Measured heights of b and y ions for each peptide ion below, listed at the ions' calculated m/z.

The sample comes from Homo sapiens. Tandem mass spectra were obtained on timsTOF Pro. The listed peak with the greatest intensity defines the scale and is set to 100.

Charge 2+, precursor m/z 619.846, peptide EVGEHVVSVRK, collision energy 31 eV
303.214 36 y2
489.314 76 y4
552.241 32 b5
588.383 100 y5
687.451 74 y6
750.378 48 b7
953.553 20 y8
1010.574 14 y9

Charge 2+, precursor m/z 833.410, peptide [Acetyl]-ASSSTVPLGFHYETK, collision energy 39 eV
201.087 45 b2
248.160 34 y2
375.151 16 b4
377.203 35 y3
476.199 40 b5
540.266 14 y4
575.267 38 b6
677.325 13 y5
824.394 20 y6
842.425 31 b9
881.415 31 y7
994.499 24 y8
1091.552 100 y9
1126.553 13 b11
1190.620 7 y10
1291.668 15 y11
1418.659 25 b13
1465.732 30 y13

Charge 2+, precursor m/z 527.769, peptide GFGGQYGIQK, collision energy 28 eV
205.097 79 b2
262.119 9 b3
275.171 82 y2
388.255 22 y3
445.277 100 y4
447.199 87 b5
608.340 95 y5
667.283 35 b7
736.399 87 y6
793.420 61 y7
850.442 66 y8

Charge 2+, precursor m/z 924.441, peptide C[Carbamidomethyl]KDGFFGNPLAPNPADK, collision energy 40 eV
404.160 36 b3
430.230 59 y4
461.181 70 b4
544.273 59 y5
608.250 57 b5
641.325 89 y6
712.362 100 y7
755.318 16 b6
922.499 80 y9
926.383 79 b8
1444.722 20 y14

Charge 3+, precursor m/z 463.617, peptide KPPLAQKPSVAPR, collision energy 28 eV
226.155 15 b2
313.685 23 y6(2+)
318.197 19 b6(2+)
343.209 17 y3
436.292 17 b4
442.277 16 y4
477.280 33 y9(2+)
507.329 19 b5
529.309 63 y5
533.822 8 y10(2+)
582.348 62 y11(2+)
626.362 100 y6
630.875 23 y12(2+)
635.388 5 b6
754.457 19 y7
763.482 15 b7
882.516 17 y8
953.553 14 y9
1066.637 9 y10
1163.690 4 y11

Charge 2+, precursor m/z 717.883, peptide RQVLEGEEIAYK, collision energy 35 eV
310.176 100 y2
381.213 32 y3
384.235 38 b3
494.297 36 y4
497.319 49 b4
626.362 46 b5
683.383 33 b6
809.404 19 y7
812.426 7 b7
941.469 7 b8
1054.553 36 b9
1125.590 33 b10
1278.658 18 y11
1288.653 26 b11

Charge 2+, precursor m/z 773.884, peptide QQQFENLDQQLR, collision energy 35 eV
257.124 44 b2
288.203 58 y2
385.183 100 b3
416.262 51 y3
544.320 49 y4
659.347 91 y5
772.431 73 y6
775.337 54 b6
886.474 45 y7
1003.448 14 b8
1015.517 13 y8
1162.585 13 y9
1259.565 82 b10
1290.644 24 y10

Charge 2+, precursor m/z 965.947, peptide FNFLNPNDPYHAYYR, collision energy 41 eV
262.119 27 b2
338.182 15 y2
409.187 65 b3
501.246 66 y3
522.271 100 b4
572.283 48 y4
636.314 49 b5
709.342 38 y5
962.437 49 b8
969.458 50 y7
1198.528 22 y9
1222.553 51 b10
1295.580 29 y10
1359.612 33 b11
1409.623 24 y11
1430.649 35 b12
1522.707 26 y12

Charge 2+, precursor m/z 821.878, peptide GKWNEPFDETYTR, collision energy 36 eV
372.203 100 b3
439.230 70 y3
486.246 10 b4
540.278 21 y4
615.289 62 b5
669.320 11 y5
712.341 21 b6
784.347 72 y6
931.416 29 y7
974.437 41 b8
1028.468 86 y8
1103.479 22 b9
1157.511 37 y9
1271.554 48 y10
1457.633 10 y11
1468.638 11 b12

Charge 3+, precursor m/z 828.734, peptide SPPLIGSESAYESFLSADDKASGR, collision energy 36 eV
282.145 19 b3
390.210 35 y4
395.229 100 b4
453.717 38 y9(2+)
508.313 66 b5
518.305 9 y5
565.334 7 b6
583.794 31 y11(2+)
627.310 25 y12(2+)
633.331 16 y6
652.366 8 b7
691.831 24 y13(2+)
748.358 25 y7
781.409 10 b8
819.396 33 y8
852.397 33 y16(2+)
868.441 33 b9
906.428 46 y9
916.919 39 y17(2+)
960.435 39 y18(2+)
988.945 83 y19(2+)
1019.512 34 y10
1045.487 73 y20(2+)
1102.029 32 y21(2+)
1102.542 78 b11
1150.556 56 y22(2+)
1166.580 29 y11
1253.612 69 y12
1382.655 18 y13
1616.755 16 y15

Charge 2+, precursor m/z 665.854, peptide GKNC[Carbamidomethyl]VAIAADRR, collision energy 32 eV
331.220 58 y2
517.284 56 y4
559.266 56 b5
743.387 100 b7
1000.488 84 b10
1156.589 58 b11

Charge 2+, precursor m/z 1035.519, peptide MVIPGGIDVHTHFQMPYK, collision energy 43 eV
231.116 70 b2
407.229 100 y3
538.269 46 y4
555.296 23 b6
666.328 73 y5
1051.503 47 y8

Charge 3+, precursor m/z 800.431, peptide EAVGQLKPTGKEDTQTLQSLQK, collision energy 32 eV
201.087 91 b2
275.171 47 y2
388.255 13 y3
462.761 68 b9(2+)
475.287 71 y4
485.235 43 b5
598.320 54 b6
603.346 74 y5
619.841 41 b12(2+)
677.354 51 b13(2+)
716.430 44 y6
726.414 45 b7
727.878 47 b14(2+)
791.907 23 b15(2+)
817.478 31 y7
837.439 22 y15(2+)
842.431 90 b16(2+)
901.486 100 y16(2+)
945.536 20 y8
958.028 22 y17(2+)
981.536 19 b10
1046.584 20 y9
1050.568 22 y19(2+)
1100.103 53 y20(2+)
1127.090 25 b21(2+)
1161.611 53 y10
1290.654 12 y11
1353.701 57 b13

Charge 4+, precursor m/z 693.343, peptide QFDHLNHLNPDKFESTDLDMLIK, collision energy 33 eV
276.134 24 b2
373.281 48 y3
391.161 50 b3
446.707 81 b7(2+)
474.757 87 y8(2+)
503.249 46 b8(2+)
504.321 77 y4
560.270 100 b9(2+)
619.348 71 y5
666.310 76 b11(2+)
720.376 44 y12(2+)
732.432 80 y6
755.347 49 b6
777.890 60 y13(2+)
826.416 64 y14(2+)
847.459 10 y7
868.413 26 b14(2+)
883.438 42 y15(2+)
892.406 64 b7
939.979 68 y16(2+)
948.507 23 y8
1008.509 12 y17(2+)
1035.539 37 y9
1076.508 10 b18(2+)
1119.533 93 b9
1122.073 48 y19(2+)
1134.022 11 b19(2+)
1164.582 38 y10
1311.650 10 y11
1312.626 11 b22(2+)